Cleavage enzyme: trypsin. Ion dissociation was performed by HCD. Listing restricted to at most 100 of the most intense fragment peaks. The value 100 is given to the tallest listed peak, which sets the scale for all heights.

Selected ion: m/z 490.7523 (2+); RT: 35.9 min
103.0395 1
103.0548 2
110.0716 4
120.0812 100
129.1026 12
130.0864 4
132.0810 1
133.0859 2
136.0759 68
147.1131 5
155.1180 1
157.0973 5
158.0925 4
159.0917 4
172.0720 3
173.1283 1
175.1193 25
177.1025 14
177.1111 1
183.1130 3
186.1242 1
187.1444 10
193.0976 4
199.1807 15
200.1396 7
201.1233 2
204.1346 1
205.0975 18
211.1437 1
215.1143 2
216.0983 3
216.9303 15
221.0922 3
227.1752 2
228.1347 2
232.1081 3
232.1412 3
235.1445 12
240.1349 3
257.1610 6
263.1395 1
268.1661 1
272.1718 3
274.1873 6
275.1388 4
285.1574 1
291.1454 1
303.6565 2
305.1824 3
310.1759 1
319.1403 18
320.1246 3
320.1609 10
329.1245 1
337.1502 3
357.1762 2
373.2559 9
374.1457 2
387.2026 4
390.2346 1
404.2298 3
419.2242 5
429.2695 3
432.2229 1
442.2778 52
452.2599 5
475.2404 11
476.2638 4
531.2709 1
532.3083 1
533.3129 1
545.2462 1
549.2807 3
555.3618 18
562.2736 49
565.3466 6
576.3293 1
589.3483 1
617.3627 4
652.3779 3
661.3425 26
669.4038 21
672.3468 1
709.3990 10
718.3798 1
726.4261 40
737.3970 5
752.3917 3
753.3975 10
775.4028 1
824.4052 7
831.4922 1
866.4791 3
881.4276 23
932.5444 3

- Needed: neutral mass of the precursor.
  In daltons, 979.490, from (m/z − 1.00728) × 2.

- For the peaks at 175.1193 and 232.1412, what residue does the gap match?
  The gap is 57.0219, which matches glycine (G), residue mass 57.0215.

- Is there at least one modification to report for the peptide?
  The answer is no.

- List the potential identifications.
  1) VGYVSGWGR | confident

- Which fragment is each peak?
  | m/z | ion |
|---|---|
| 136.0759 | Y immonium |
| 562.2736 | y(5) |
| 661.3425 | y(6) |
| 175.1193 | y(1) |
| 881.4276 | y(8) |
| 129.1026 | a(2) |
| 475.2404 | y(4) |
| 320.1609 | b(3) |
| 824.4052 | y(7) |
| 157.0973 | b(2) |
| 158.0925 | y(1)-NH3 |
| 159.0917 | W immonium |
| 232.1412 | y(2) |
| 215.1143 | y(2)-NH3 |
| 545.2462 | y(5)-NH3 |

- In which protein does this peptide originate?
  Haptoglobin (HP, P00738, Homo sapiens), residues 278 to 286.

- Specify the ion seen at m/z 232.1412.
  m/z 232.1412 is labelled y(2), which refers to the last 2 residues (GR), charge 1+.

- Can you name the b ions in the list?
  b2 and b3.